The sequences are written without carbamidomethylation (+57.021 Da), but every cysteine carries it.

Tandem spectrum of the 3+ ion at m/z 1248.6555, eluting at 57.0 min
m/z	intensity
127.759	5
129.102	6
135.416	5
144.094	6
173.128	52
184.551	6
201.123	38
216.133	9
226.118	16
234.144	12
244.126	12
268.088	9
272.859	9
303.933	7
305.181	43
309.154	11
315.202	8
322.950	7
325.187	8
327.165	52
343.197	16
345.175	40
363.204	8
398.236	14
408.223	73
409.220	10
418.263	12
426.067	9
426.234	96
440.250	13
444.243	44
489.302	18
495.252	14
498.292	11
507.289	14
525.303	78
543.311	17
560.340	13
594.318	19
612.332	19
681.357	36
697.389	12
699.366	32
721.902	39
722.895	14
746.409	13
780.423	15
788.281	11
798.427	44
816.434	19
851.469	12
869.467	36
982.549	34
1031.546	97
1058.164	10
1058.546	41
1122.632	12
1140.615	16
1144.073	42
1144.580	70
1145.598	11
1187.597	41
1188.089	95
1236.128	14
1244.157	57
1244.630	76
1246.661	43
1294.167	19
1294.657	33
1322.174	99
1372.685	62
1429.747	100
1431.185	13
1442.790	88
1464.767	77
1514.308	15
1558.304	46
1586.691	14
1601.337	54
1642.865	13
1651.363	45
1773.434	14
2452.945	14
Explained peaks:
mz,ion
234.144,y2 +SK
305.181,y3 +A
418.263,y4 +I
489.302,y5 +A
560.340,y6 +A
746.409,y7 +W
1031.546,y10 +PTS
1246.661,y12 +SK
1442.790,y14 +PV
721.902,y14^2
1058.546,y21^2
1144.073,y23^2 +GN
1187.597,y24^2 +S
1322.174,y27^2 +GVL
1372.685,y28^2 +T
1464.767,y30^2 +AL
1514.308,y31^2 +V
1601.337,y33^2 +SS
201.123,b2 +TV
345.175,b4 +GS
444.243,b5 +V
543.311,b6 +V
816.434,b9 +SSV
129.102,y1-H2O
216.133,y2-H2O
408.223,y8-H2O^2
327.165,b4-H2O
426.234,b5-H2O
525.303,b6-H2O
612.332,b7-H2O
699.366,b8-H2O
798.427,b9-H2O
869.467,b10-H2O
982.549,b11-H2O
1140.615,b13-H2O
173.128,a2
226.118,int(VGS-H2O)
244.126,int(VGS)
315.202,int(VSK)
343.197,int(VGSV)
1144.580,y23^2 iso1
1188.089,y24^2 iso1
Peptide matches:
#1 TVGSVVSSVALTGVLSGNGGTNVNMPVSKPTSWAAIASK (confidence 99%)
Calculated mass: 3742.9564 Da
Precursor error: -3.1 ppm
Intensity explained: 69%
Cleavages seen: 20 of 38
Protein match: YTH domain-containing family protein 1 (YTHDF1, Q9BYJ9)
Location: 202-240
Precursor neutral mass: 3742.945 Da
Order taken from the database: T1-V2, G3-S4, A10-L11, G13-L15, G17-N18, G19-M25, P26-V27, S28-K29, P30-S32, S38-K39

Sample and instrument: The specimen is from Homo sapiens. Protein digestion was performed with trypsin. Fragmentation | HCD.